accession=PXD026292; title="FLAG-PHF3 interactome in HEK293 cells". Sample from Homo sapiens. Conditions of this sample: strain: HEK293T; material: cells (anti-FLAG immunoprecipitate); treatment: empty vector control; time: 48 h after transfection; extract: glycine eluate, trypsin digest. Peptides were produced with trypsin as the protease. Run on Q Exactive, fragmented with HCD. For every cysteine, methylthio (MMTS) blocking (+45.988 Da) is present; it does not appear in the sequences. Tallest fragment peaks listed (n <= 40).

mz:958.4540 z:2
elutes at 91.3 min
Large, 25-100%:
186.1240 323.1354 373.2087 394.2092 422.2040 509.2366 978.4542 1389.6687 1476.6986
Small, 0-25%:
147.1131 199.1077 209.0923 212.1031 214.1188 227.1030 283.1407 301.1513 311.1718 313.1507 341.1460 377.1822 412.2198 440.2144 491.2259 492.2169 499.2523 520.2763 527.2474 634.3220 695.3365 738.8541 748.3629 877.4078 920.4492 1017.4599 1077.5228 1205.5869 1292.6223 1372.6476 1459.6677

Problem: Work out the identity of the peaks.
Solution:
147.1131 y1
373.2087 y3
520.2763 y4
634.3220 y5
748.3629 y6
877.4078 y7
978.4542 y8
1077.5228 y9
1205.5869 y10
1292.6223 y11
1389.6687 y12
695.3365 y12++
1476.6986 y13
738.8541 y13++
227.1030 b2
341.1460 b3
440.2144 b4
527.2474 b5
1372.6476 y12-NH3
1459.6677 y13-NH3
209.0923 b2-H2O
323.1354 b3-H2O
422.2040 b4-H2O
509.2366 b5-H2O
920.4492 b9-H2O
199.1077 a2
313.1507 a3
412.2198 a4
499.2523 a5
186.1240 NV-CO internal
212.1031 PN internal
214.1188 NV internal
283.1407 NVS-H2O internal
301.1513 NVS internal
311.1718 PNV internal

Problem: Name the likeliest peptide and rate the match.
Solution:
1. EPNVSPSQVTENNFPEK (99%)

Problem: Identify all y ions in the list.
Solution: y1, y3, y4, y5, y6, y7, y8, y9, y10, y11, y12 and y13.

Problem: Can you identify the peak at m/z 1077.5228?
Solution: What appears at m/z 1077.5228 is y9, namely the last 9 residues (VTENNFPEK), charge 1+.